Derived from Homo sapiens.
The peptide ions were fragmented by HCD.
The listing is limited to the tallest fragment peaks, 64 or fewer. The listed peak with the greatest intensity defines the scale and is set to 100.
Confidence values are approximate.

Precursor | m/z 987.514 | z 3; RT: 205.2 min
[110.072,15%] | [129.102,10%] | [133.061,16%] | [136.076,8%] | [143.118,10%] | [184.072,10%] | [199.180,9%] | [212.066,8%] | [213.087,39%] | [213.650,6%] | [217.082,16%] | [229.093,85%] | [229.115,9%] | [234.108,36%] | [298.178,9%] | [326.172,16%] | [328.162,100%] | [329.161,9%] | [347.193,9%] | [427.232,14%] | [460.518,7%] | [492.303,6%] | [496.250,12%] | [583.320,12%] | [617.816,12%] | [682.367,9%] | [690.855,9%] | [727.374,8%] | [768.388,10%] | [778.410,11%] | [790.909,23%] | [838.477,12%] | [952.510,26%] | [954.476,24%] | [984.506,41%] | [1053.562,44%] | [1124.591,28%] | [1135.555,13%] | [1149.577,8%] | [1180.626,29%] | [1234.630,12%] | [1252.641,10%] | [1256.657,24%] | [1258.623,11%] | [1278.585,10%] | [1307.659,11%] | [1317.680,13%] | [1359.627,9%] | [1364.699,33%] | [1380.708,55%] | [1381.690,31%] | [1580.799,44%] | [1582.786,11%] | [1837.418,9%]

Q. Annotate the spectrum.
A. y1 +N at 133.061 | y2 +T at 234.108 | y3 +I at 347.193 | y5 +HV at 583.320 | y8 +GVV at 838.477 | y9 +N at 952.510 | y10 +T at 1053.562 | y11 +A at 1124.591 | y15 at 1580.799 | y15++ at 790.909 | b2 +NN at 229.093 | b3 +V at 328.162 | b4 +V at 427.232 | b7 +SVN at 727.374 | b9 +KE at 984.506 | b11 +PV at 1180.626 | b13 +AE at 1380.708 | b13++ at 690.855 | b18++ at 954.476 | b25++ at 1307.659 | y2-NH3 at 217.082 | y24-H2O++ at 1258.623 | b2-NH3 at 212.066 | b5-H2O at 496.250 | b12-NH3 at 1234.630 | b12-NH3++ at 617.816 | PD internal at 213.087 | EPV internal at 326.172 | imm. H at 110.072

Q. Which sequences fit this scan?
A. NNVVSVNKEPVAEPDIMATNGVVHVITN
ID confidence: high, 99%

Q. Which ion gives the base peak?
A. m/z 328.162 = b3; the first 3 residues (NNV), charge 1+.

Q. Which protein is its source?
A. Transforming growth factor-beta-induced protein ig-h3 (TGFBI, Q15582), residues 603 to 630.

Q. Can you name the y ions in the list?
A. y1, y2, y3, y5, y8, y9, y10, y11 and y15.

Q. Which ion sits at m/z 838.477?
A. m/z 838.477 is y8: the last 8 residues (GVVHVITN), charge 1+.